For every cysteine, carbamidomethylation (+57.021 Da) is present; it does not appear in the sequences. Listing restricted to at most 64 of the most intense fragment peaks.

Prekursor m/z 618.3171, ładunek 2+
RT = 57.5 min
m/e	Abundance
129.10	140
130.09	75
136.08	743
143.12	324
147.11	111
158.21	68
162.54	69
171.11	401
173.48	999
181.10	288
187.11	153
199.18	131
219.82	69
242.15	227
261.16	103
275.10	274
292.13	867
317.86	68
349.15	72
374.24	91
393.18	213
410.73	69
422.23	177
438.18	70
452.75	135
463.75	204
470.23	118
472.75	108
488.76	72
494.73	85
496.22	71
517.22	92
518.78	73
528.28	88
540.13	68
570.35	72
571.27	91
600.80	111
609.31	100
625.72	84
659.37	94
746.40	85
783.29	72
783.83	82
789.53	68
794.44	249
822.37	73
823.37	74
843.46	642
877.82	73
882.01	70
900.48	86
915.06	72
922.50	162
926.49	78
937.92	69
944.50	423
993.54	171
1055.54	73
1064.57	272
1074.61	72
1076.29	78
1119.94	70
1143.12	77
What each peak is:
y1-H2O+	129.10
y1-NH3+	130.09
imm(Y)	136.08
internal GL-CO	143.12
y1+	147.11
internal GL	171.11
y2+	261.16
b2-NH3+	275.10
b2+	292.13
y3+	374.24
b3+	393.18
y8++	422.23
y9-H2O++	463.75
internal PSGLD	470.23
y9++	472.75
precursor-H2O++	609.31
y6+	659.37
y7+	746.40
y8+	843.46
y9-H2O+	926.49
y9+	944.50
y10-NH3+	1055.54
Leading candidate: YQTPSGLDINK
Match confidence: confident
Formula: C54H86N14O19
Share of listed intensity explained: 51%
Backbone bonds with an ion: 7 of 10
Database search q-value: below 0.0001
Source protein: C-terminal processing peptidase (CHLRE_10g420550v5, A0A2K3D954)
Observed mass: 1234.620 Da

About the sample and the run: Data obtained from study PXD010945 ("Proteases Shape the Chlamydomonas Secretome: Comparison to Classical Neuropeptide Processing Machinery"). The sample was taken from Chlamydomonas reinhardtii. Experimental condition: material: soluble secretome of mating gametes; extract: SDS-PAGE gel slice, tryptic digest. Protein cleavage by trypsin. Note that the data were acquired on Orbitrap Fusion with HCD fragmentation.